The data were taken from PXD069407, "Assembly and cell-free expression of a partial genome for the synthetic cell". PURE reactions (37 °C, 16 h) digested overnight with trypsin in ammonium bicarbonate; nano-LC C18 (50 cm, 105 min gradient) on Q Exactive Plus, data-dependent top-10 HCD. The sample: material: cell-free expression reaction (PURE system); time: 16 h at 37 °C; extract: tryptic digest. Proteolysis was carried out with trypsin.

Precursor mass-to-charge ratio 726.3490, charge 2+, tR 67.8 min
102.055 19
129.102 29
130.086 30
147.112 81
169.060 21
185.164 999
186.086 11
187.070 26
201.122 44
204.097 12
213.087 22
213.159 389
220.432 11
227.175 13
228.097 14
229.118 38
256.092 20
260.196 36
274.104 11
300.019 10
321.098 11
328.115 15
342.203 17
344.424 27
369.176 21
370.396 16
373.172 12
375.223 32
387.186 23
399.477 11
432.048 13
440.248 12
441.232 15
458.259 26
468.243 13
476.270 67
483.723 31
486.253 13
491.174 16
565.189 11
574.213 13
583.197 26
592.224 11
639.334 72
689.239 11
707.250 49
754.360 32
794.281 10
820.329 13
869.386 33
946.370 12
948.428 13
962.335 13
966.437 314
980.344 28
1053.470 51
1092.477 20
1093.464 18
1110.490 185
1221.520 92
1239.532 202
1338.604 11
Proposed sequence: LVEGSPDDYTDIK [99%]
Modified residues: none
Monoisotopic mass: 1450.6828 Da
Precursor error: +0.5 ppm
Backbone bonds with an ion: 12 of 12
Protein: DNA polymerase (2, P03680)
Residues: 513-525
Identified fragments: a2 = 185.16, b2 = 213.16, y8 = 966.44, y11 = 1239.53, y10 = 1110.49, y11-H2O = 1221.52, y1 = 147.11, y5 = 639.33, y4 = 476.27, y9 = 1053.47, int(PDDYTD) = 707.25, int(VE-CO) = 201.12, int(VE) = 229.12, y2 = 260.20, y7 = 869.39, y6 = 754.36, y3 = 375.22, y8++ = 483.72, y1-NH3 = 130.09, y1-H2O = 129.10, int(EG) = 187.07, y4-H2O = 458.26, int(PD) = 213.09, int(EG-H2O) = 169.06, int(EGS-H2O) = 256.09, y10-H2O = 1092.48, E immonium = 102.06, y10-NH3 = 1093.46, b3 = 342.20, int(PDDY) = 491.17, int(PDD) = 328.12, y8-H2O = 948.43, b5-H2O = 468.24, b5 = 486.25, int(VEGS) = 373.17, int(EGS) = 274.10, y12 = 1338.60, int(PDDYT) = 592.22